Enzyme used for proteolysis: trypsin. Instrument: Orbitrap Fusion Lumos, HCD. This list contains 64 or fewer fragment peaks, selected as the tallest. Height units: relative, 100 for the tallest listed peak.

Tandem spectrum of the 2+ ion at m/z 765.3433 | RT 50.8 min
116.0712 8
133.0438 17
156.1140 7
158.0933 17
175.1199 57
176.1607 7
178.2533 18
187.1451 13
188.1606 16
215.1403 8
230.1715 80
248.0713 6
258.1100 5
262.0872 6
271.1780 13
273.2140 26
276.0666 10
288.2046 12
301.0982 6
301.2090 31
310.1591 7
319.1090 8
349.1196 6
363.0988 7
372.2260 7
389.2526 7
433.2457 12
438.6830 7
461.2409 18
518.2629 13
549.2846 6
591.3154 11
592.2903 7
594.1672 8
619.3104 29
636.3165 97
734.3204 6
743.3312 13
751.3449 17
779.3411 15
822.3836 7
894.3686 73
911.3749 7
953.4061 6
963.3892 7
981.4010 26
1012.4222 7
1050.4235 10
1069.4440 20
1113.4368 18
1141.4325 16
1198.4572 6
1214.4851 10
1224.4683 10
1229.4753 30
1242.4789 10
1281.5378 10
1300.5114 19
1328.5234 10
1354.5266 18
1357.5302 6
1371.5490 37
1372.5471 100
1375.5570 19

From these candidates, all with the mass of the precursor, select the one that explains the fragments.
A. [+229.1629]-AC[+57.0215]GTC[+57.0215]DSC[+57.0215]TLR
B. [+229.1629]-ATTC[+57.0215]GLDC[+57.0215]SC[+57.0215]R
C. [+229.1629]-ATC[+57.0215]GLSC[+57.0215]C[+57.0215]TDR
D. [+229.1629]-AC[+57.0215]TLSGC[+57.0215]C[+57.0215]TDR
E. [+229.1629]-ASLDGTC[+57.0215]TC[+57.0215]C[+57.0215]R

A
Matched b and y fragment ions: 19 for A, 4 for B, 5 for C, 5 for D and 3 for E.

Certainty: very high
Peak identities: imm(C(cam)) 133.04 | y1-NH3 158.09 | y1 175.12 | TL-CO internal 187.15 | TL internal 215.14 | cleaved tag 230.17 | SC[+57.0215] internal 248.07 | TC[+57.0215] internal 262.09 | y2-NH3 271.18 | a1 273.21 | C[+57.0215]D internal 276.07 | y2 288.20 | C[+57.0215]GT-H2O internal 301.10 | b1 301.21 | C[+57.0215]GT internal 319.11 | SC[+57.0215]T internal 349.12 | C[+57.0215]DS internal 363.10 | y3-NH3 372.23 | y3 389.25 | a2 433.25 | b2 461.24 | b3 518.26 | y4 549.28 | a4 591.32 | b4 619.31 | y5 636.32 | y6-NH3 734.32 | y6 751.34 | b5 779.34 | b6 894.37 | y7 911.37 | a7 953.41 | b7-H2O 963.39 | b7 981.40 | y8 1012.42 | y9 1069.44 | a8 1113.44 | b8 1141.43 | a9 1214.49 | b9-H2O 1224.47 | y10 1229.48 | b9 1242.48